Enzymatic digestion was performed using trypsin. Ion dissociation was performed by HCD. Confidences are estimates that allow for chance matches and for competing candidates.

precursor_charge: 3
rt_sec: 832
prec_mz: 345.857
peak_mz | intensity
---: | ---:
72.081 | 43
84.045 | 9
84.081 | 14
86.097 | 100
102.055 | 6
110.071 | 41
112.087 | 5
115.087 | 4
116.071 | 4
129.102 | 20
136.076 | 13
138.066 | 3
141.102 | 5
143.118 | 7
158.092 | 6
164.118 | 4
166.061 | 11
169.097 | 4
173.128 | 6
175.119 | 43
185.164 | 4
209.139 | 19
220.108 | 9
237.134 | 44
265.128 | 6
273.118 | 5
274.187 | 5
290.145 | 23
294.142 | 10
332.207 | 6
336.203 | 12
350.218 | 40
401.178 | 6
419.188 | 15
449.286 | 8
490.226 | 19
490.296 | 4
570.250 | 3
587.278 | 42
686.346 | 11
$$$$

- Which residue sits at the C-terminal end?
  R (arginine).

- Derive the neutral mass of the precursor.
  1034.549 Da, obtained as 3 × (m/z − 1.00728).

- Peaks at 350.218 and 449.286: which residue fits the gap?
  gap=99.068; residue=valine (V); residue mass=99.068

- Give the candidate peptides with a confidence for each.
  IVHVPAEDR
Probability: 99%

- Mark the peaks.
  175.12 = y1; 290.15 = y2; 419.19 = y3; 490.23 = y4; 587.28 = y5; 294.14 = y5++; 686.35 = y6; 350.22 = b3; 449.29 = b4; 158.09 = y1-NH3; 273.12 = y2-NH3; 401.18 = y3-H2O; 570.25 = y5-NH3; 332.21 = b3-H2O; 185.16 = a2; 141.10 = internal PA-CO; 169.10 = internal PA; 209.14 = internal VH-CO; 237.13 = internal VH; 336.20 = internal VHV; 72.08 = imm. V; 84.05 = imm. E-H2O; 86.10 = imm. L/I; 102.06 = imm. E; 110.07 = imm. H; 112.09 = imm. R-NH3

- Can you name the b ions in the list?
  b3 and b4.